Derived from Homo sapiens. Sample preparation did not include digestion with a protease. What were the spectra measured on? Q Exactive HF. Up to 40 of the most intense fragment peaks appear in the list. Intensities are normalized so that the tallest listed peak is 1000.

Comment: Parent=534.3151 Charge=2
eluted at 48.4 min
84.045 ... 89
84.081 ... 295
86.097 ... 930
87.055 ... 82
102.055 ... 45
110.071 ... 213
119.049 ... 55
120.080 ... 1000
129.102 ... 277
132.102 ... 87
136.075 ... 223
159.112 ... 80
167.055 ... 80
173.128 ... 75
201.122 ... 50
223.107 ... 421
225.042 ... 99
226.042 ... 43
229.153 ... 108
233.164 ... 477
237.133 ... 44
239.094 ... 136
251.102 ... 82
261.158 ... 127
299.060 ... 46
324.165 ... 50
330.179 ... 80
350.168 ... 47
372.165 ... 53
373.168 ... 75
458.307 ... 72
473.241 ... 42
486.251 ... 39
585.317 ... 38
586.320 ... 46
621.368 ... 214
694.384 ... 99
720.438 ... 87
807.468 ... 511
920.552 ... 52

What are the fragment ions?
  86.097 imm L/I
  120.080 imm F
  132.102 y1+
  136.075 imm Y
  173.128 int LS-CO
  201.122 int LS
  233.164 a2+
  261.158 b2+
  330.179 b3-H2O+
  350.168 int SVY
  458.307 y4+
  621.368 y5+
  720.438 y6+
  807.468 y7+
  920.552 y8+

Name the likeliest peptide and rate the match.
{"FLSVYVARL": "99%"}

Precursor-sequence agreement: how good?
The computed m/z is 534.3160; the error is therefore -1.7 ppm.

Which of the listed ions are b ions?
b2.

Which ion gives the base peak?
The m/z 120.080 peak is imm F, meaning the immonium ion of phenylalanine.

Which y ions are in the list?
y1, y4, y5, y6, y7 and y8.